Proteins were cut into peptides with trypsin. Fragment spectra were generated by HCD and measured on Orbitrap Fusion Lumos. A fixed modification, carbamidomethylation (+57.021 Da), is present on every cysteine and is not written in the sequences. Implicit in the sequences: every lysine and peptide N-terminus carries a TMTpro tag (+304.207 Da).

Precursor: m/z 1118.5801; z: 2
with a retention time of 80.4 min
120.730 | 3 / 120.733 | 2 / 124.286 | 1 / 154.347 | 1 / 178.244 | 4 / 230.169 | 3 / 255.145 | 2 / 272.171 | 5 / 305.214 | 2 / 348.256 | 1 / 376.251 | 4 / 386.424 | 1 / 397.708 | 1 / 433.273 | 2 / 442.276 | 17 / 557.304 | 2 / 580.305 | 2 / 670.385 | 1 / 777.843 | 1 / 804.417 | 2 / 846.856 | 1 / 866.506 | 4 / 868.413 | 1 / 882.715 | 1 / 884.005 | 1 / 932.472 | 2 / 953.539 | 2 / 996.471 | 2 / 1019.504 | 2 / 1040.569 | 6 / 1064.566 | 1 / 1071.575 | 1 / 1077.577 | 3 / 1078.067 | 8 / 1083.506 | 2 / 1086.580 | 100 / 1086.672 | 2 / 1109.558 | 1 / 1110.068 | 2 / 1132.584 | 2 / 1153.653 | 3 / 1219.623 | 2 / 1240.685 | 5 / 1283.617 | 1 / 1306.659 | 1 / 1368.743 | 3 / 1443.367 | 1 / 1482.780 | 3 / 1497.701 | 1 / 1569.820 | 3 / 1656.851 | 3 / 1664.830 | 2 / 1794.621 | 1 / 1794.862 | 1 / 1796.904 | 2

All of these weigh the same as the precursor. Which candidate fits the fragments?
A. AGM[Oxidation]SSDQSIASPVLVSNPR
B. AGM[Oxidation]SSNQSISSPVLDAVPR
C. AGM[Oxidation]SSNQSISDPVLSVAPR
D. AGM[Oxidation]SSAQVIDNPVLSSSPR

B
b and y ions matched to peaks: 8 for A, 20 for B, 18 for C and 7 for D.

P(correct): 99%
Labelled peaks: y2-NH3 255.15, y2 272.17, cleaved tag 305.21, a1 348.26, b1 376.25, b2 433.27, y4 442.28, y5 557.30, b3 580.31, y6 670.39, b6-CH4SO 804.42, y8 866.51, b6 868.41, b7-CH4SO 932.47, y9 953.54, b7 996.47, b8-CH4SO 1019.50, y10 1040.57, b8 1083.51, prec-CH4SO++ 1086.58, prec-NH3++ 1110.07, b9-CH4SO 1132.58, y11 1153.65, b10-CH4SO 1219.62, y12 1240.69, b10 1283.62, b11-CH4SO 1306.66, y13 1368.74, y14 1482.78, y15 1569.82, y16 1656.85, y18-CH4SO 1796.90